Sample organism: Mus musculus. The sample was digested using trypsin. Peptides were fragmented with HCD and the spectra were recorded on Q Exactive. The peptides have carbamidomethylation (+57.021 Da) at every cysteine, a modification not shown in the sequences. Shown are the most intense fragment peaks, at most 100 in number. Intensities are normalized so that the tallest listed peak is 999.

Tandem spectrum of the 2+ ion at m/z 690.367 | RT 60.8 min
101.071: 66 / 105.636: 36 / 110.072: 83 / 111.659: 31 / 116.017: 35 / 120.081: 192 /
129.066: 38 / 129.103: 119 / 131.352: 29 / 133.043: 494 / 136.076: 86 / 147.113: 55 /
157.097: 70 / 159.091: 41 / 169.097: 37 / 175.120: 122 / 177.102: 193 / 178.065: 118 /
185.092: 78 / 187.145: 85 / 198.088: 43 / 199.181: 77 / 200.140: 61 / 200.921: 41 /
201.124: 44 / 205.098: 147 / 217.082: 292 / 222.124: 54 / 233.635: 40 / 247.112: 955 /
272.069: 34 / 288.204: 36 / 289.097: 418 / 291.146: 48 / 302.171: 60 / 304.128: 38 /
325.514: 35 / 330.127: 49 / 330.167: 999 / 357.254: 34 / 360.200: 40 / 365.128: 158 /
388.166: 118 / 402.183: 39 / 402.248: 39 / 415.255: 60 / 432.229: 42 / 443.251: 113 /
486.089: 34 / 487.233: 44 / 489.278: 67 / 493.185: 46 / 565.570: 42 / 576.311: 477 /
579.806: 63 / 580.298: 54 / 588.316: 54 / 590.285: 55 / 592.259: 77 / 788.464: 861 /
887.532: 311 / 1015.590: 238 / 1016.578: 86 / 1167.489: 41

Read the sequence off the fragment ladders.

The precursor, m/z 690.367 with charge state 2+, has neutral mass 1378.719 Da.

y ladder from the C-terminus, baseline water + proton = 19.018:
y1 175.120: +156.102 = R
y2 288.204: +113.084 = L/I
y3 402.248: +114.044 = N
y4 489.278: +87.030 = S
y5 576.311: +87.033 = S
y7 788.464: +212.153 = a mass that would fit L/I + V
y8 887.532: +99.068 = V
y9 1015.590: +128.058 = Q
From the last y ion to the whole peptide (MH+): 364.14 = residues not identified by this step

Here is the b series, read from the N-terminus and starting from a proton (1.007):
b2 205.098: +204.091 = a mass that would fit F + G
b3 365.128: +160.030 = C(+57.02)
b4 493.185: +128.057 = Q
b5 592.259: +99.074 = V

From these steps alone: <204.091>CQV<212.153>SSNLR. I and L are not distinguished.

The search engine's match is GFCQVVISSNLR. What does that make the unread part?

204.091: GF, 204.090 by calculation
212.153: VI, 212.152 by calculation
Total: 1378.703 Da calculated, 1378.719 Da from the precursor.

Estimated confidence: near certain, 99%
Assignments: 101.07 (immonium Q); 120.08 (immonium F); 133.04 (immonium C(cam)); 175.12 (y1); 177.10 (a2); 205.10 (b2); 288.20 (y2); 365.13 (b3); 388.17 (internal CQV); 402.25 (y3); 487.23 (internal CQVV); 489.28 (y4); 493.19 (b4); 576.31 (y5); 579.81 (y10-NH3²⁺); 588.32 (y10²⁺); 592.26 (b5); 788.46 (y7); 887.53 (y8); 1015.59 (y9)